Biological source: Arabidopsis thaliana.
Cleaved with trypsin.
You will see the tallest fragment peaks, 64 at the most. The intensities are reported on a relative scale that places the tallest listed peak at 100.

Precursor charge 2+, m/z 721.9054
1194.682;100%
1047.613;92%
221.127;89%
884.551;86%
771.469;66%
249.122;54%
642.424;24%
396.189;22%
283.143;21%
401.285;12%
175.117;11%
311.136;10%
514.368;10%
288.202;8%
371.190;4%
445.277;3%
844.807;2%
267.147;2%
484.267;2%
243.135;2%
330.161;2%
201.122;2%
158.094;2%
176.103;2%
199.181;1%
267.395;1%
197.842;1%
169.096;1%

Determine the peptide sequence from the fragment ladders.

Precursor neutral mass is 1441.796 Da (m/z 721.9054, charge state 2+).

For the y series, read from the C-terminus and start from water plus a proton (19.018):
y1 175.117: +156.099 = R
y2 288.202: +113.085 = L/I
y3 401.285: +113.083 = L/I
y4 514.368: +113.083 = L/I
y5 642.424: +128.056 = Q
y6 771.469: +129.045 = E
y7 884.551: +113.082 = L/I
y8 1047.613: +163.062 = Y
y9 1194.682: +147.069 = F
From the last y ion to the intact peptide (MH+): 248.12 = a gap, perhaps F + T

b fragments, read from the N-terminus, starting with one proton (1.007):
b2 249.122: +248.115 = a gap, perhaps F + T
b3 396.189: +147.067 = F

These steps get as far as [248.115]FYLEQLLLR, leaving the gaps open. Leu and Ile weigh the same, so both are written L.

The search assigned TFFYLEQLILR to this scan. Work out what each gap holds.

The gap of 248.115 is TF, calculated 248.116.
The whole peptide comes to 1441.797 Da, against 1441.796 measured.

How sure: 99%
Annotation: 1194.682 = y9; 1047.613 = y8; 221.127 = a2; 884.551 = y7; 771.469 = y6; 249.122 = b2; 642.424 = y5; 396.189 = b3; 283.143 = int. FY-CO; 401.285 = y3; 175.117 = y1; 311.136 = int. FY; 514.368 = y4; 288.202 = y2; 371.190 = int. LEQ; 243.135 = int. LE; 158.094 = y1-NH3